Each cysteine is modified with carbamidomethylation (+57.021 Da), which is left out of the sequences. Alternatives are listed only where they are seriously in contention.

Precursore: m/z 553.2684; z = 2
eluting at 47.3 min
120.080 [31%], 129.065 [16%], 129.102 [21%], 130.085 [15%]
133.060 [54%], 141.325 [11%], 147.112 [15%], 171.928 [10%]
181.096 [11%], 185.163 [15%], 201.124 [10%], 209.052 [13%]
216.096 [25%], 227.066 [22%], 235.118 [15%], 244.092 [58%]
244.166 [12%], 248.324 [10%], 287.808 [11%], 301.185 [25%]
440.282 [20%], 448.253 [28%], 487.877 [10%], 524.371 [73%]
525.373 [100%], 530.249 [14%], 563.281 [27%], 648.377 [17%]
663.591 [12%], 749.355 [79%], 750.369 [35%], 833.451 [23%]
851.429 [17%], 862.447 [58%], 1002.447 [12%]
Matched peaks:
147.112,y(1)
244.166,y(2)
301.185,y(3)
448.253,y(4)
563.281,y(5)
749.355,y(6)
862.447,y(7)
244.092,b(2)
129.102,y(1)-H2O
130.085,y(1)-NH3
227.066,b(2)-NH3
216.096,a(2)
120.080,immonium F
Matches: {"DQLWDFGPK": "99%"}
Mods: none
Precursor error: -1.6 ppm
Bonds covered: 7 of 8
From protein: SUI1 domain-containing protein (eif-2d, Q18186)
Residues: 176-184
Measured neutral mass: 1104.522 Da
Residues the ladder does not order: D1-Q2

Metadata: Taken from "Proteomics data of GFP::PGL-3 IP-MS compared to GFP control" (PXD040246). This sample is of Caenorhabditis elegans origin. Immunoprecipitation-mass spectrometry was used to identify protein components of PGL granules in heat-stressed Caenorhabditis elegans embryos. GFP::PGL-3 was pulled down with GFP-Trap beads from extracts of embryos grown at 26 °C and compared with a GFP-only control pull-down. The sample: material: embryos; treatment: heat stress (26 °C); extract: GFP-Trap immunoprecipitation. Digestion of the proteins employed trypsin. Peptides were fragmented with HCD and the spectra were recorded on Orbitrap Exploris 480.